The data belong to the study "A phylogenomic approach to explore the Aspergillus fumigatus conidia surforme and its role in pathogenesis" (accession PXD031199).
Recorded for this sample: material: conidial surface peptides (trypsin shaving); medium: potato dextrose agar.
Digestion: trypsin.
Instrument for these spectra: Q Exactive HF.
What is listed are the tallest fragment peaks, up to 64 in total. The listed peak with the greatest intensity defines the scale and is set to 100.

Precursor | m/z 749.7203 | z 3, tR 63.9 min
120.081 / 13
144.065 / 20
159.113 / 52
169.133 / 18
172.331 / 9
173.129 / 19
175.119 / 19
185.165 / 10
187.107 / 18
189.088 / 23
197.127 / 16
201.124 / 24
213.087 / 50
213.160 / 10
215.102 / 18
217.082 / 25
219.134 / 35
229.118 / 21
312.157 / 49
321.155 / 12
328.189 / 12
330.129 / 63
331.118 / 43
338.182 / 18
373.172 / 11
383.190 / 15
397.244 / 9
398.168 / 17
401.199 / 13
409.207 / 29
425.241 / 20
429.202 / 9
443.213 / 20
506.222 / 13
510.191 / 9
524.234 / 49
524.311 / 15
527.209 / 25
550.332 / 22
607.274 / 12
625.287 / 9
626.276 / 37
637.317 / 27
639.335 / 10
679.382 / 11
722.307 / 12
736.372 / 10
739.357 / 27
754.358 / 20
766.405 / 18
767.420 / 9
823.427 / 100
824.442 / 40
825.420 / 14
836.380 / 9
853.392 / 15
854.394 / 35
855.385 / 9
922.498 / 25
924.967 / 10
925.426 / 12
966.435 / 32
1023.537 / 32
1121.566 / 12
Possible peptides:
1) SVPGNEEVIDAITVGSEVLYR [90%]
Mods: none
Formula: C98H159N25O35
Cleavages seen: 9 of 20
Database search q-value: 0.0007
Observed mass: 2246.139 Da
Order not shown by the fragments: S1-V2, P3-I12, V18-L19
Peak identities:
175.12 → y1
338.18 → y2
550.33 → y4
679.38 → y5
766.41 → y6
823.43 → y7
922.50 → y8
1023.54 → y9
187.11 → b2
321.16 → y2-NH3
159.11 → a2
373.17 → internal VGSE
398.17 → internal PGNE
401.20 → internal DAIT
527.21 → internal PGNEE
626.28 → internal PGNEEV